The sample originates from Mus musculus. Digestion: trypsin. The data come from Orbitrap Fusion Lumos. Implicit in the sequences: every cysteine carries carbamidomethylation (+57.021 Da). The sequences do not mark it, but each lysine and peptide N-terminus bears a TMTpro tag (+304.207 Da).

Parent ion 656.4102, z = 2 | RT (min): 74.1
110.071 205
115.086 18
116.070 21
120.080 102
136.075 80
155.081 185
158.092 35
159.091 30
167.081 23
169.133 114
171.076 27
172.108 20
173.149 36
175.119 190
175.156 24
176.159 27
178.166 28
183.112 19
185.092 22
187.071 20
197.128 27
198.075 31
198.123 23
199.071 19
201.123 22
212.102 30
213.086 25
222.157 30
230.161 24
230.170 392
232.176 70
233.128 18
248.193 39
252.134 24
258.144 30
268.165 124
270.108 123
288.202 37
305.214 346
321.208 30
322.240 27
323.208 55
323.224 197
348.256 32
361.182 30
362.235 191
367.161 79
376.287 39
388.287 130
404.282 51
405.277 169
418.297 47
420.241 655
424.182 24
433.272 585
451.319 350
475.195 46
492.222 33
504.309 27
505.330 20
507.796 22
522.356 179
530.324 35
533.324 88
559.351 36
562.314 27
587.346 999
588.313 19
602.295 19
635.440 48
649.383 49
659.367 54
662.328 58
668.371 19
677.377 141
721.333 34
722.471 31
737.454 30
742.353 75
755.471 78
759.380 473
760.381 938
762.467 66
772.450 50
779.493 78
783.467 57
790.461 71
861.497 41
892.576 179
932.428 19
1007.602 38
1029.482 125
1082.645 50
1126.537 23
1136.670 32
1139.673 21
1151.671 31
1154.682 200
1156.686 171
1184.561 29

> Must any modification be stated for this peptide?
Yes. To report: deamidation on N1.

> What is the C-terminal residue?
Lysine, written K.

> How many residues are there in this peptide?
Length: 7 residues.

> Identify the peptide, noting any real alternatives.
N[+0.9840]LGSIAK
ID confidence: 0.99

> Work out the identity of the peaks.
internal LGS (258.144), cleaved tag (305.214), b1 (420.241), y1 (451.319), a2 (505.330), y2 (522.356), b2 (533.324), y3 (635.440), a4 (649.383), b4-H2O (659.367), b4 (677.377), y4 (722.471), y5-NH3 (762.467), b5-H2O (772.450), y5 (779.493), b5 (790.461), b6 (861.497), y6 (892.576)

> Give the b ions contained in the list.
b1, b2, b4, b5 and b6.

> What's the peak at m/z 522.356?
mz=522.356; ion=y2; description=the last 2 residues (AK), charge 1+

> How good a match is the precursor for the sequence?
Computed m/z 656.4100, giving +0.3 ppm error.

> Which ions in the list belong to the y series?
y1, y2, y3, y4, y5 and y6.